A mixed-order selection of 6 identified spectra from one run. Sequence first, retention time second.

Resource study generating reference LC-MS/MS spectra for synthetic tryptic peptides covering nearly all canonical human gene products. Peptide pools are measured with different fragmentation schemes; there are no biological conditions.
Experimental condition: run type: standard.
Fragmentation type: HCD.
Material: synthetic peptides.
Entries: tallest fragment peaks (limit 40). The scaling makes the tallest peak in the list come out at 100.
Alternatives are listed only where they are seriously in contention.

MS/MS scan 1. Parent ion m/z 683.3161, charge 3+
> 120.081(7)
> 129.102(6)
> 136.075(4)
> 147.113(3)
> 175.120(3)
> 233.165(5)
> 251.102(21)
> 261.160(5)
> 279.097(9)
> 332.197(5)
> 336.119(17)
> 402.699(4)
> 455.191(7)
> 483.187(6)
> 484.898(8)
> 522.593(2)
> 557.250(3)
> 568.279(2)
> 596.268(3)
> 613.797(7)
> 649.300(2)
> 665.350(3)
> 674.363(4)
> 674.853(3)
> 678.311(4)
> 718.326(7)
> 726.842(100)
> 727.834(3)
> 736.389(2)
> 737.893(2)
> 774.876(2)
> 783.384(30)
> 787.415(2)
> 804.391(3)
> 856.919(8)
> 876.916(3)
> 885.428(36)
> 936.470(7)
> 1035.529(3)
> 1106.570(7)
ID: DYGFLPELGHDC[Carbamidomethyl]RAQNR, probability 99%
Peak assignments:
> 120.081(7) = immonium F
> 129.102(6) = unknown
> 136.075(4) = immonium Y
> 147.113(3) = unknown
> 175.120(3) = y1
> 233.165(5) = internal FL-CO
> 251.102(21) = a2
> 261.160(5) = internal FL
> 279.097(9) = b2
> 332.197(5) = unknown
> 336.119(17) = b3
> 402.699(4) = y6++
> 455.191(7) = a4
> 483.187(6) = b4
> 484.898(8) = unknown
> 522.593(2) = unknown
> 557.250(3) = y9++
> 568.279(2) = a5
> 596.268(3) = b5
> 613.797(7) = y10++
> 649.300(2) = unknown
> 665.350(3) = unknown
> 674.363(4) = unknown
> 674.853(3) = unknown
> 678.311(4) = y11++
> 718.326(7) = y12-NH3++
> 726.842(100) = y12++
> 727.834(3) = unknown
> 736.389(2) = unknown
> 737.893(2) = unknown
> 774.876(2) = y13-NH3++
> 783.384(30) = y13++
> 787.415(2) = unknown
> 804.391(3) = y6
> 856.919(8) = y14++
> 876.916(3) = y15-NH3++
> 885.428(36) = y15++
> 936.470(7) = unknown
> 1035.529(3) = unknown
> 1106.570(7) = unknown
Eluted at 37.3 min

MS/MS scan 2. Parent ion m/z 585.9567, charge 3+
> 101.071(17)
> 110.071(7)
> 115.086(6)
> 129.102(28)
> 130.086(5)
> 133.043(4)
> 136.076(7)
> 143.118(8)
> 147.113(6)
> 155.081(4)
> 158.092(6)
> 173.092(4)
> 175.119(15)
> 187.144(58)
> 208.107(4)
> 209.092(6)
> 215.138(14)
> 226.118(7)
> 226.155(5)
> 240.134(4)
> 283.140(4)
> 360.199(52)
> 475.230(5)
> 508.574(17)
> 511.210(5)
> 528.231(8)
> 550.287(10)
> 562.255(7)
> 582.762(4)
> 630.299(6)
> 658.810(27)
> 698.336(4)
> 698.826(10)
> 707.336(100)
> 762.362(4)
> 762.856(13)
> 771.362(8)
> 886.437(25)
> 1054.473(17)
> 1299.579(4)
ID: TLQPGC[Carbamidomethyl]GRPQVSDAGGR, probability 99%
Peak assignments:
> 101.071(17) = immonium Q
> 110.071(7) = unknown
> 115.086(6) = unknown
> 129.102(28) = unknown
> 130.086(5) = unknown
> 133.043(4) = immonium C(cam)
> 136.076(7) = unknown
> 143.118(8) = unknown
> 147.113(6) = unknown
> 155.081(4) = internal PG
> 158.092(6) = y1-NH3
> 173.092(4) = unknown
> 175.119(15) = y1
> 187.144(58) = a2
> 208.107(4) = unknown
> 209.092(6) = unknown
> 215.138(14) = b2
> 226.118(7) = internal QP
> 226.155(5) = unknown
> 240.134(4) = unknown
> 283.140(4) = internal QPG
> 360.199(52) = y4
> 475.230(5) = y5
> 508.574(17) = unknown
> 511.210(5) = unknown
> 528.231(8) = internal PGC[Carbamidomethyl]GR
> 550.287(10) = y11++
> 562.255(7) = y6
> 582.762(4) = unknown
> 630.299(6) = y12++
> 658.810(27) = y13++
> 698.336(4) = y14-H2O++
> 698.826(10) = b13++
> 707.336(100) = y14++
> 762.362(4) = y15-H2O++
> 762.856(13) = b15++
> 771.362(8) = y15++
> 886.437(25) = y9
> 1054.473(17) = unknown
> 1299.579(4) = y13-NH3
Eluted at 19.3 min

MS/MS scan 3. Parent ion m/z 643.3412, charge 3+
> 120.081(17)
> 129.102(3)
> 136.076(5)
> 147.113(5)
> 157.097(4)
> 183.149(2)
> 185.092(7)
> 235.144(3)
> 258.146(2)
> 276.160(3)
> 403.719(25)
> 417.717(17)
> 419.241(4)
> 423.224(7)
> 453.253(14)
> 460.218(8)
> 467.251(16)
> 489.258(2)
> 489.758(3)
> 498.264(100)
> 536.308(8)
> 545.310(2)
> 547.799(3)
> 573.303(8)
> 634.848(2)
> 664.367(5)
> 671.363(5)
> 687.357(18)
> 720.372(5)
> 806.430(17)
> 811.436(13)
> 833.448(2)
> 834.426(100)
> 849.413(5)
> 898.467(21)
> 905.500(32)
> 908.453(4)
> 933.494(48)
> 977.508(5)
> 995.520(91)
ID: YVRPGGGFVPSFQLFEK, probability 99%
Peak assignments:
> 120.081(17) = immonium F
> 129.102(3) = y1-H2O
> 136.076(5) = immonium Y
> 147.113(5) = y1
> 157.097(4) = internal PS-CO
> 183.149(2) = unknown
> 185.092(7) = internal PS
> 235.144(3) = a2
> 258.146(2) = y2-H2O
> 276.160(3) = unknown
> 403.719(25) = unknown
> 417.717(17) = b8++
> 419.241(4) = b3
> 423.224(7) = y3
> 453.253(14) = unknown
> 460.218(8) = internal PSFQ
> 467.251(16) = b9++
> 489.258(2) = y8-H2O++
> 489.758(3) = y8-H2O++ isotope
> 498.264(100) = y8++
> 536.308(8) = y4
> 545.310(2) = unknown
> 547.799(3) = y9++
> 573.303(8) = internal PSFQL
> 634.848(2) = unknown
> 664.367(5) = y5
> 671.363(5) = unknown
> 687.357(18) = b7
> 720.372(5) = internal PSFQLF
> 806.430(17) = a8
> 811.436(13) = y6
> 833.448(2) = y15++
> 834.426(100) = b8
> 849.413(5) = unknown
> 898.467(21) = y7
> 905.500(32) = a9
> 908.453(4) = unknown
> 933.494(48) = b9
> 977.508(5) = y8-H2O
> 995.520(91) = y8
Eluted at 48.2 min

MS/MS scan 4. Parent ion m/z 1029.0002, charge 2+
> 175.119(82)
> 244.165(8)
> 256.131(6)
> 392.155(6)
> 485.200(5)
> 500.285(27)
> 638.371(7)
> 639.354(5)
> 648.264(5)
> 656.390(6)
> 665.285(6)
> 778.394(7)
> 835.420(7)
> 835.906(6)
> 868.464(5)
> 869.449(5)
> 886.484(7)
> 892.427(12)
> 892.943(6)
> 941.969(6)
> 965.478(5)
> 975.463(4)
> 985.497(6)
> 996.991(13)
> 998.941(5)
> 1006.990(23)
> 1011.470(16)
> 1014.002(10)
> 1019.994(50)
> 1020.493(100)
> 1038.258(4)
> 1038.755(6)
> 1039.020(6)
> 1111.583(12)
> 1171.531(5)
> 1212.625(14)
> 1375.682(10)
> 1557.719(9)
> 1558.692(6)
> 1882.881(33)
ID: SSVNNYYTLETERPLDR, probability 99%
Peak assignments:
> 175.119(82) = y1
> 244.165(8) = unknown
> 256.131(6) = b3-H2O
> 392.155(6) = internal NNY
> 485.200(5) = b5-NH3
> 500.285(27) = y4
> 638.371(7) = y5-H2O
> 639.354(5) = y5-NH3
> 648.264(5) = b6-NH3
> 656.390(6) = y5
> 665.285(6) = b6
> 778.394(7) = y12++
> 835.420(7) = y13++
> 835.906(6) = unknown
> 868.464(5) = y7-H2O
> 869.449(5) = y7-NH3
> 886.484(7) = y7
> 892.427(12) = y14++
> 892.943(6) = unknown
> 941.969(6) = y15++
> 965.478(5) = unknown
> 975.463(4) = unknown
> 985.497(6) = y16++
> 996.991(13) = unknown
> 998.941(5) = unknown
> 1006.990(23) = unknown
> 1011.470(16) = unknown
> 1014.002(10) = unknown
> 1019.994(50) = precursor-H2O++
> 1020.493(100) = precursor-NH3++
> 1038.258(4) = unknown
> 1038.755(6) = unknown
> 1039.020(6) = unknown
> 1111.583(12) = y9-NH3
> 1171.531(5) = b10
> 1212.625(14) = y10-NH3
> 1375.682(10) = y11-NH3
> 1557.719(9) = b13
> 1558.692(6) = unknown
> 1882.881(33) = b16
Eluted at 33.1 min

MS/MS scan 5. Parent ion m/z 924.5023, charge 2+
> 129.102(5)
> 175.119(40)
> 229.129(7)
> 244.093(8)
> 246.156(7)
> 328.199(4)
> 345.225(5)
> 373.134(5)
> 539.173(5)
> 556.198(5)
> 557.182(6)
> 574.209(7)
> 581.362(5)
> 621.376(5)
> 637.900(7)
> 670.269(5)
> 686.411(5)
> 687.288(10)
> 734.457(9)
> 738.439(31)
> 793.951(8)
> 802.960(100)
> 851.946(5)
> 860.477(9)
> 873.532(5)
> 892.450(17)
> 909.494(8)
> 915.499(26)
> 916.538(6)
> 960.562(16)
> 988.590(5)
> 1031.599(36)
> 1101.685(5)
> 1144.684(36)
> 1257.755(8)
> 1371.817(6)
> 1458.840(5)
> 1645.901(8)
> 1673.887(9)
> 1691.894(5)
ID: AGDESNIIASRLYLVAR, probability 99%
Peak assignments:
> 129.102(5) = unknown
> 175.119(40) = y1
> 229.129(7) = y2-NH3
> 244.093(8) = b3
> 246.156(7) = y2
> 328.199(4) = y3-NH3
> 345.225(5) = y3
> 373.134(5) = b4
> 539.173(5) = unknown
> 556.198(5) = b6-H2O
> 557.182(6) = b6-NH3
> 574.209(7) = b6
> 581.362(5) = y10++
> 621.376(5) = y5
> 637.900(7) = y11++
> 670.269(5) = b7-NH3
> 686.411(5) = y12-NH3++
> 687.288(10) = b7
> 734.457(9) = y6
> 738.439(31) = y13++
> 793.951(8) = y14-H2O++
> 802.960(100) = y14++
> 851.946(5) = unknown
> 860.477(9) = y15++
> 873.532(5) = y7-NH3
> 892.450(17) = unknown
> 909.494(8) = unknown
> 915.499(26) = precursor-H2O++
> 916.538(6) = unknown
> 960.562(16) = y8-NH3
> 988.590(5) = unknown
> 1031.599(36) = y9-NH3
> 1101.685(5) = unknown
> 1144.684(36) = y10-NH3
> 1257.755(8) = y11-NH3
> 1371.817(6) = y12-NH3
> 1458.840(5) = y13-NH3
> 1645.901(8) = a16
> 1673.887(9) = b16
> 1691.894(5) = unknown
Eluted at 43.4 min

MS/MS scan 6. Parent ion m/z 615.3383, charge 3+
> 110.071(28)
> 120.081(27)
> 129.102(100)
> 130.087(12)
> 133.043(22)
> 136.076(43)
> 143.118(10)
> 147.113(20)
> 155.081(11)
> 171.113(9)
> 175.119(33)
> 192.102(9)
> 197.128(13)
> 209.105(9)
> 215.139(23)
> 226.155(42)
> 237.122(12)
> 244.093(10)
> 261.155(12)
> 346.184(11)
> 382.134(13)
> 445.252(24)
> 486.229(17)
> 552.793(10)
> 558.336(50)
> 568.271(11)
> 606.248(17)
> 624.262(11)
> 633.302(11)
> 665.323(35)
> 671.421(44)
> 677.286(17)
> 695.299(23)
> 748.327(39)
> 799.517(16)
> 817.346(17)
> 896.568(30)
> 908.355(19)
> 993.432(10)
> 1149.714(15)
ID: EIDEHAPGVPKILVGNR, probability 99%
Peak assignments:
> 110.071(28) = immonium H
> 120.081(27) = unknown
> 129.102(100) = unknown
> 130.087(12) = unknown
> 133.043(22) = unknown
> 136.076(43) = unknown
> 143.118(10) = unknown
> 147.113(20) = unknown
> 155.081(11) = unknown
> 171.113(9) = unknown
> 175.119(33) = y1
> 192.102(9) = unknown
> 197.128(13) = unknown
> 209.105(9) = unknown
> 215.139(23) = a2
> 226.155(42) = unknown
> 237.122(12) = unknown
> 244.093(10) = unknown
> 261.155(12) = unknown
> 346.184(11) = y3
> 382.134(13) = internal DEH
> 445.252(24) = y4
> 486.229(17) = unknown
> 552.793(10) = unknown
> 558.336(50) = y5
> 568.271(11) = unknown
> 606.248(17) = b5-H2O
> 624.262(11) = b5
> 633.302(11) = unknown
> 665.323(35) = unknown
> 671.421(44) = y6
> 677.286(17) = b6-H2O
> 695.299(23) = b6
> 748.327(39) = unknown
> 799.517(16) = y7
> 817.346(17) = unknown
> 896.568(30) = y8
> 908.355(19) = unknown
> 993.432(10) = unknown
> 1149.714(15) = y11
Eluted at 34.4 min